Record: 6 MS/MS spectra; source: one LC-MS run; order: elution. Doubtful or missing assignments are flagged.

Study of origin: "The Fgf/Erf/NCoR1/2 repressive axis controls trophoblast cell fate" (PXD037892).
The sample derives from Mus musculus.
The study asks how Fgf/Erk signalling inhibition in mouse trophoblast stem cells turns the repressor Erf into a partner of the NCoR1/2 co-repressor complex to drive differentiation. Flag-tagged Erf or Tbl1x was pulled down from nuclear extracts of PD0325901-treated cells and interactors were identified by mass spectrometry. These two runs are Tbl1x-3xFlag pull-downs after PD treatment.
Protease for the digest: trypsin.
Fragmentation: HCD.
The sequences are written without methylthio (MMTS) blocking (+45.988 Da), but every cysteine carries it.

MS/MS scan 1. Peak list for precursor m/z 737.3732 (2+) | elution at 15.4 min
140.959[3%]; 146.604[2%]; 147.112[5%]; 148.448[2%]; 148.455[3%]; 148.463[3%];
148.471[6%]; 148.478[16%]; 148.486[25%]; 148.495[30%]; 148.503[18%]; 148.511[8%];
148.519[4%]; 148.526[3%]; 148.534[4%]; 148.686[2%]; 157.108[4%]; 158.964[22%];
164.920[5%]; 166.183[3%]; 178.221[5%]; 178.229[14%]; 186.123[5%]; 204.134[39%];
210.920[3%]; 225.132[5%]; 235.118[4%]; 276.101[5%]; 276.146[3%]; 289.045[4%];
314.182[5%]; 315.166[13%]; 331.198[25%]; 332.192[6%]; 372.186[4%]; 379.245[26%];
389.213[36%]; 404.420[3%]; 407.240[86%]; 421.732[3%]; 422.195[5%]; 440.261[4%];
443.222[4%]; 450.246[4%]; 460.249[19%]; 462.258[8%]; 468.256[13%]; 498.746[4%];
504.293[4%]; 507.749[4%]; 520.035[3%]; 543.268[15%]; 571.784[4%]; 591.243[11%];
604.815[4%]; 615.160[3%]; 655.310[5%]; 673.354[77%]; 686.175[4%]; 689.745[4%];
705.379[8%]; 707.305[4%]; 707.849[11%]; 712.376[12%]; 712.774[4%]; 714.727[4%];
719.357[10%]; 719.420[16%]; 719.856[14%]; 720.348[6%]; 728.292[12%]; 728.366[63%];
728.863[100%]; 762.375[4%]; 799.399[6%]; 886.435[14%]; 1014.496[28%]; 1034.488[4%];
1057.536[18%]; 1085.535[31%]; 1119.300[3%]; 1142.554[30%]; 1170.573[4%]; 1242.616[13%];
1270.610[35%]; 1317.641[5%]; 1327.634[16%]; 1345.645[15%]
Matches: {"RPSVGSQSSQAGQGK": "99%"}
Assigned peaks: 147.112 [y1], 186.123 [y2-H2O], 204.134 [y2], 314.182 [y3-H2O], 315.166 [y3-NH3], 332.192 [y3], 372.186 [y4-NH3], 389.213 [y4], 440.261 [b4], 443.222 [y5-NH3], 460.249 [y5], 498.746 [b10-H2O++], 507.749 [b10++], 543.268 [b11++], 571.784 [b12++], 655.310 [b14-H2O++], 712.376 [b7], 728.366 [prec-H2O++], 728.863 [prec-NH3++], 762.375 [y8], 799.399 [b8], 886.435 [b9], 1014.496 [b10], 1034.488 [y11], 1057.536 [a11], 1085.535 [b11], 1142.554 [b12], 1242.616 [a13], 1270.610 [b13], 1317.641 [y14], 1327.634 [b14]

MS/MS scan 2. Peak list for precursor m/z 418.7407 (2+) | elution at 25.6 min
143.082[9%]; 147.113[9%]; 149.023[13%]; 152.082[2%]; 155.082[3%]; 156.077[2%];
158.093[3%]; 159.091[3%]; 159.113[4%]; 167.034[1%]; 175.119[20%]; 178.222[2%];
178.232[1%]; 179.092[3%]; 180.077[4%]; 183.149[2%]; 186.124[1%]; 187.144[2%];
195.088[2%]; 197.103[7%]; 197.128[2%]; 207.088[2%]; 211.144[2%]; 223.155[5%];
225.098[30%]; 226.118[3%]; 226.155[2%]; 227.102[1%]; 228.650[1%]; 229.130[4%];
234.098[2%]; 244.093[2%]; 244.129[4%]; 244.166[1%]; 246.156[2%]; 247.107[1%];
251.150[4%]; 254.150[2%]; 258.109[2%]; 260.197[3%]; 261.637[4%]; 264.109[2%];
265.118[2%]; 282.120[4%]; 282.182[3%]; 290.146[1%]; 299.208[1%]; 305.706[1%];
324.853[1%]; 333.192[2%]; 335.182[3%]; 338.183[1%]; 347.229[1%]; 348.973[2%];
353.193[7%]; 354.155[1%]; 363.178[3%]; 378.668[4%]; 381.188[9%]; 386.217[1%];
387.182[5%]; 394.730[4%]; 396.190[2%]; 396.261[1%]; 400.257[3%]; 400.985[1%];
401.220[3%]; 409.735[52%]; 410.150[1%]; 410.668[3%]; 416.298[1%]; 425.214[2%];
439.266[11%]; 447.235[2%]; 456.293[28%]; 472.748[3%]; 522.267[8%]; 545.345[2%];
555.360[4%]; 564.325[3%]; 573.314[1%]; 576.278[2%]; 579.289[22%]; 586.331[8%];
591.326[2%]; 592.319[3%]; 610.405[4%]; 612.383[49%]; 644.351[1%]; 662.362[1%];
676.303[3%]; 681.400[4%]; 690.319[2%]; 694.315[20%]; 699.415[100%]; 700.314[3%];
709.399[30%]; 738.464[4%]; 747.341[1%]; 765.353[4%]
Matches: {"HSGVPLAR": "99%"}
Assigned peaks: 158.093 [y1-NH3], 175.119 [y1], 183.149 [PL-CO internal], 197.103 [a2], 197.128 [VP internal], 207.088 [b2-H2O], 211.144 [PL internal], 225.098 [b2], 226.118 [SGV-H2O internal], 228.650 [y4++], 229.130 [y2-NH3], 244.129 [SGV internal], 246.156 [y2], 254.150 [GVP internal], 264.109 [b3-H2O], 282.120 [b3], 282.182 [PLA internal], 353.193 [a4], 363.178 [b4-H2O], 381.188 [b4], 409.735 [prec-H2O++], 439.266 [y4-NH3], 456.293 [y4], 555.360 [y5], 573.314 [b6-H2O], 591.326 [b6], 612.383 [y6], 644.351 [b7-H2O], 662.362 [b7], 681.400 [y7-H2O], 699.415 [y7]

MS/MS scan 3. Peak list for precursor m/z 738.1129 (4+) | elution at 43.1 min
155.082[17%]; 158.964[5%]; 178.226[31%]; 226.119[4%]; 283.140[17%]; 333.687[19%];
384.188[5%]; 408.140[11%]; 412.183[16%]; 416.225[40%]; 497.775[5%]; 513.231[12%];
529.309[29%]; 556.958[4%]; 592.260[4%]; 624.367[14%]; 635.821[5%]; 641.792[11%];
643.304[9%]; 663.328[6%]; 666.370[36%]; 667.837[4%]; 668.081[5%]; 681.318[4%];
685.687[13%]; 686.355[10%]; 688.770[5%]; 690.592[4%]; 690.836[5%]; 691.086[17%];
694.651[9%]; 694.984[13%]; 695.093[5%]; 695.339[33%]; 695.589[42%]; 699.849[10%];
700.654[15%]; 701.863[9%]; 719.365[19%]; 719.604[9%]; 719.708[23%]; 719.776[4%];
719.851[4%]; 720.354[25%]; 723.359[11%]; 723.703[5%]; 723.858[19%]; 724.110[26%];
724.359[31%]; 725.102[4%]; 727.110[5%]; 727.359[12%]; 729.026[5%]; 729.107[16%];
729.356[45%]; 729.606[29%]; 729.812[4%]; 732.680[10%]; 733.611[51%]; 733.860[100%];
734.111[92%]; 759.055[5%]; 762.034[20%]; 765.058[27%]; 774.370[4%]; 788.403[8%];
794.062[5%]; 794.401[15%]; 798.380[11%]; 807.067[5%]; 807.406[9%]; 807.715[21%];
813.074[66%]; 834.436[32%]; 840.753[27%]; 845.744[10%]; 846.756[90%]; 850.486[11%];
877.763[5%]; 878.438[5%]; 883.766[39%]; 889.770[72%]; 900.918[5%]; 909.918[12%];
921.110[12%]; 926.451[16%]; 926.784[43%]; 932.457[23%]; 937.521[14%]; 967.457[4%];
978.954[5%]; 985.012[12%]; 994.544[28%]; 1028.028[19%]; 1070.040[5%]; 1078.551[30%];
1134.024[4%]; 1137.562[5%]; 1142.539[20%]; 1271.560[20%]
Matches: {"GPQETGSHTSGSRPPAPSSHGSLAHLGPSR": "99%"}
Assigned peaks: 155.082 [b2], 226.119 [PQ internal], 283.140 [b3], 333.687 [y6++], 384.188 [a4], 412.183 [b4], 416.225 [y4], 497.775 [y10++], 513.231 [b5], 529.309 [y5], 641.792 [b13++], 666.370 [y6], 681.318 [b14-H2O++], 685.687 [y21+++], 700.654 [b22+++], 701.863 [y14++], 719.365 [y22+++], 723.858 [y29++++], 724.110 [y29++++ isotope], 724.359 [y29++++ 2nd isotope], 733.611 [prec-H2O++++], 733.860 [prec-NH3++++], 734.111 [prec-NH3++++ isotope], 762.034 [b24+++], 765.058 [y23+++], 774.370 [b16++], 794.062 [y24+++], 807.715 [b25+++], 813.074 [y25+++], 834.436 [y17++], 846.756 [y26+++], 850.486 [y8], 889.770 [y27+++], 900.918 [b19-H2O++], 909.918 [b19++], 932.457 [y28+++], 937.521 [y9], 994.544 [y10], 1028.028 [y21++], 1070.040 [y22-NH3++], 1078.551 [y22++], 1134.024 [b24-NH3++], 1142.539 [b24++]

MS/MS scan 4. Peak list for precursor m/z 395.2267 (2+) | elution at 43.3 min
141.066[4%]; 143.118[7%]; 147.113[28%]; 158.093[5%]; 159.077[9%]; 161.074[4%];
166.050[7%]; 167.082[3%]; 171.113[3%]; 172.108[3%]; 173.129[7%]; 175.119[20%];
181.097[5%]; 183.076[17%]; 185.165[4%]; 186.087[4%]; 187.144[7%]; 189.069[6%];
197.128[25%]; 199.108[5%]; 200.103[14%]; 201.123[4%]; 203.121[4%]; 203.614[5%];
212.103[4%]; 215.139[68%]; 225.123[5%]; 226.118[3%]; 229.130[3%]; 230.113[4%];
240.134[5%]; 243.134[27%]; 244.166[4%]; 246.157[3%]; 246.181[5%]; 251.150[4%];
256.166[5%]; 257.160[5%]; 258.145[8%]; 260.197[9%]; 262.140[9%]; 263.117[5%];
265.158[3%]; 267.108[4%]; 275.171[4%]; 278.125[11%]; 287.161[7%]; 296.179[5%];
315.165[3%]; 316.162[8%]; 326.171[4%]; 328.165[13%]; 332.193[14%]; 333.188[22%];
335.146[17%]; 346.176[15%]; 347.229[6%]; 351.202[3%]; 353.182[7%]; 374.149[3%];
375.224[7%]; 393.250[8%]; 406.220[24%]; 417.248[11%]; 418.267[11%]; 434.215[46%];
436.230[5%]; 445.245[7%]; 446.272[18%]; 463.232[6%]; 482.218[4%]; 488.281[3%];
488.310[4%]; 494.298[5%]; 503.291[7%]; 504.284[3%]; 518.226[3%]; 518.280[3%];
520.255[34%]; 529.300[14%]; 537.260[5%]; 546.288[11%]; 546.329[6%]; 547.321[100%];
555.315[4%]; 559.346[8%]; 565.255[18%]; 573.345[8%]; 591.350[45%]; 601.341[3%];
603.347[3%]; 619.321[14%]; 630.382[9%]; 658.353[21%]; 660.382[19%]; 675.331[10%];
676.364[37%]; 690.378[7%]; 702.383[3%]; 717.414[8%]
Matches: {"LETLSAR": "99%"}
Assigned peaks: 158.093 [y1-NH3], 175.119 [y1], 215.139 [a2], 225.123 [b2-H2O], 229.130 [y2-NH3], 243.134 [b2], 246.157 [y2], 265.158 [y5-H2O++], 316.162 [y3-NH3], 326.171 [b3-H2O], 333.188 [y3], 446.272 [y4], 547.321 [y5], 658.353 [y6-H2O], 676.364 [y6]

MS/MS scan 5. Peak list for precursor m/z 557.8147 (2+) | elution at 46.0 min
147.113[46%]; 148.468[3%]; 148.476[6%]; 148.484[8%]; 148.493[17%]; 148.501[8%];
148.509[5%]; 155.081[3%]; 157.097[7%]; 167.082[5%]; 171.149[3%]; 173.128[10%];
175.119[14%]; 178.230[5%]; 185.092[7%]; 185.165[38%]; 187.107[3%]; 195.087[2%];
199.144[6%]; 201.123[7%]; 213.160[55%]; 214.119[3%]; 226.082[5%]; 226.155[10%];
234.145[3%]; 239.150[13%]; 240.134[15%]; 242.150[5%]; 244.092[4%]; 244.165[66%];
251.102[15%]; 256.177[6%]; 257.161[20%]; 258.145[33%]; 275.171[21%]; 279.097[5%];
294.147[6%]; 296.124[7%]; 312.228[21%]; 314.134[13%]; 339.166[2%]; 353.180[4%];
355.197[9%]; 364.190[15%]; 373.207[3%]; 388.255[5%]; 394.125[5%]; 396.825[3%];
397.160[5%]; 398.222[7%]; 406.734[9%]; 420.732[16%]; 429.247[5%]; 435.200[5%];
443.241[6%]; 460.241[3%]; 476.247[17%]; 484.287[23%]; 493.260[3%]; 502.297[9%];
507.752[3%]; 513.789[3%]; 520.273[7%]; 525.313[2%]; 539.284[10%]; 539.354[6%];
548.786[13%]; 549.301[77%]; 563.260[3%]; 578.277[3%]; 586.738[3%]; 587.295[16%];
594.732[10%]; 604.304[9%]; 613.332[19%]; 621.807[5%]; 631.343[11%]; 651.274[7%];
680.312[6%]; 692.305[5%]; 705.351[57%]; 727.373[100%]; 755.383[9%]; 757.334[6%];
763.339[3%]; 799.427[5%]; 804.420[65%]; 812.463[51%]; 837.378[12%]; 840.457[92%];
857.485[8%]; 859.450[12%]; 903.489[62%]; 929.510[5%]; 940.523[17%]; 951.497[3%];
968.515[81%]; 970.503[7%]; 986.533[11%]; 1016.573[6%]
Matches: {"VRLDENLQK": "99%"}
Assigned peaks: 147.113 [y1], 239.150 [b2-NH3], 256.177 [b2], 257.161 [y2-H2O], 258.145 [y2-NH3], 275.171 [y2], 364.190 [b6++], 388.255 [y3], 420.732 [b7++], 476.247 [b8-NH3++], 484.287 [b4], 502.297 [y4], 549.301 [prec-NH3++], 613.332 [b5], 631.343 [y5], 727.373 [b6], 812.463 [a7], 840.457 [b7], 859.450 [y7], 940.523 [a8], 951.497 [b8-NH3], 968.515 [b8]

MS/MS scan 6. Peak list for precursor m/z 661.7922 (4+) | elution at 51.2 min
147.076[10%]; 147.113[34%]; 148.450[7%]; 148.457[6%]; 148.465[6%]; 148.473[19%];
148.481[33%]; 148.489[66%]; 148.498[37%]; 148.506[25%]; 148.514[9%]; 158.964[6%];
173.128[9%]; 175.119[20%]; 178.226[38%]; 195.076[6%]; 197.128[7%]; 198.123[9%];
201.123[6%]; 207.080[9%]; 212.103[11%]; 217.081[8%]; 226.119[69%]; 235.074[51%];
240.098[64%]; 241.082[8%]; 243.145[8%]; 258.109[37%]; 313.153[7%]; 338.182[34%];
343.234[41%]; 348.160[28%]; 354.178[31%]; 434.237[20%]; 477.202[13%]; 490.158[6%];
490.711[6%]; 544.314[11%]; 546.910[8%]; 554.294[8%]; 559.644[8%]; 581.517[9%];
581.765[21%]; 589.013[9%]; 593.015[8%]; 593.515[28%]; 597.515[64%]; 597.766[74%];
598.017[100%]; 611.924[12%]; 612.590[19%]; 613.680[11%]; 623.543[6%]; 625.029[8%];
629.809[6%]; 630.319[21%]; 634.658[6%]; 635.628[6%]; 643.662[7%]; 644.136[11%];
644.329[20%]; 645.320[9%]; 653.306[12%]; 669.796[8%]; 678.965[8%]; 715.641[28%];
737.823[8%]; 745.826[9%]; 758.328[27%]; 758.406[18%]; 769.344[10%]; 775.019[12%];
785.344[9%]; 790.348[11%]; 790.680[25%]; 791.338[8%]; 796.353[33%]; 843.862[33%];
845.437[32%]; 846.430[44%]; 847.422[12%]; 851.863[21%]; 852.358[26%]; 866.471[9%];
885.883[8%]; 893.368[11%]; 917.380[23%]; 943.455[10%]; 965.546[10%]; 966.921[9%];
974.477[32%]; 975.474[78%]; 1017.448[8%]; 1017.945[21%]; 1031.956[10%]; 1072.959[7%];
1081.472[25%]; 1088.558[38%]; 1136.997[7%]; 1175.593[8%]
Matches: {"EQPQQTVMPDHSQSASHM(+15.99)ETTMK": "55%", "EQPQQTVMPDHSQSASHMETTM(+15.99)K": "30%"}
Assigned peaks under the best match: 147.113 [y1], 240.098 [b2-H2O], 241.082 [b2-NH3], 258.109 [b2], 490.711 [y8++], 597.515 [y21++++], 597.766 [y21++++ isotope], 598.017 [y21++++ 2nd isotope], 611.924 [y16+++], 745.826 [y13++], 796.353 [y21+++], 851.863 [y15++], 852.358 [y15++ isotope], 917.380 [y16++], 966.921 [y17++], 1017.448 [y18++], 1072.959 [y19-NH3++], 1081.472 [y19++], 1136.997 [y20-NH3++]